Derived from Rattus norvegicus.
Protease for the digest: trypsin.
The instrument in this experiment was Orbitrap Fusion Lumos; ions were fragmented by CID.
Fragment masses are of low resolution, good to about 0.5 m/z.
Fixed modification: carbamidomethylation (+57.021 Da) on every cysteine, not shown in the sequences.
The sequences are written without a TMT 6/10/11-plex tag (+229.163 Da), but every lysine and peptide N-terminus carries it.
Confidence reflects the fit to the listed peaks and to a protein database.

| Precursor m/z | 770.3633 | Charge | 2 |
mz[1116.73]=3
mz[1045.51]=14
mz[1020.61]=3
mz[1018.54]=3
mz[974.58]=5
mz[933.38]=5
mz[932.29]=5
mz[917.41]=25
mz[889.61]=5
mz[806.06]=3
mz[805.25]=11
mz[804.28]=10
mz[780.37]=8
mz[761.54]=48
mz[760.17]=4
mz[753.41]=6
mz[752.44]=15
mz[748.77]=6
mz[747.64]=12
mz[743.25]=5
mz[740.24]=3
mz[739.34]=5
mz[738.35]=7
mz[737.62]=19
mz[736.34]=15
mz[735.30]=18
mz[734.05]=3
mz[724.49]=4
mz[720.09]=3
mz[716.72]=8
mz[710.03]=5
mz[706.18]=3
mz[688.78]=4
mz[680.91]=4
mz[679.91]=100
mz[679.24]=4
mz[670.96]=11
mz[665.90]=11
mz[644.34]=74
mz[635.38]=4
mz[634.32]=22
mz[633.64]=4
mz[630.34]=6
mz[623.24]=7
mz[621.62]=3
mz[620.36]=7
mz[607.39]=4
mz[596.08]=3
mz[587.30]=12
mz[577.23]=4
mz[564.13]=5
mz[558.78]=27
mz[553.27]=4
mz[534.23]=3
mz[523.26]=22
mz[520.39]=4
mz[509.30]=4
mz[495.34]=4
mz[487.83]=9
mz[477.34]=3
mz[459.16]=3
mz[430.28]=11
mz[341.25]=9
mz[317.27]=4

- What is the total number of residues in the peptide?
  13 amino acid residues.

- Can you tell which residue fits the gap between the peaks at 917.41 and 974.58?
  Subtraction gives 57.17, which matches the residue mass of glycine (G) (57.02).

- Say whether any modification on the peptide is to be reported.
  No reportable modification.

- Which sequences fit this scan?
  GYGLCHGAAGNAY 0.99

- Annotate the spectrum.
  [(679.91, "b12++"), (644.34, "b11++"), (761.54, "parent-H2O++"), (558.78, "b9++"), (917.41, "b6"), (523.26, "b8++"), (752.44, "a5"), (1045.51, "b8"), (587.30, "b10++"), (487.83, "b7++"), (780.37, "b5"), (620.36, "b4"), (623.24, "y7"), (974.58, "b7"), (743.25, "y8-NH3"), (495.34, "y5"), (1116.73, "b9")]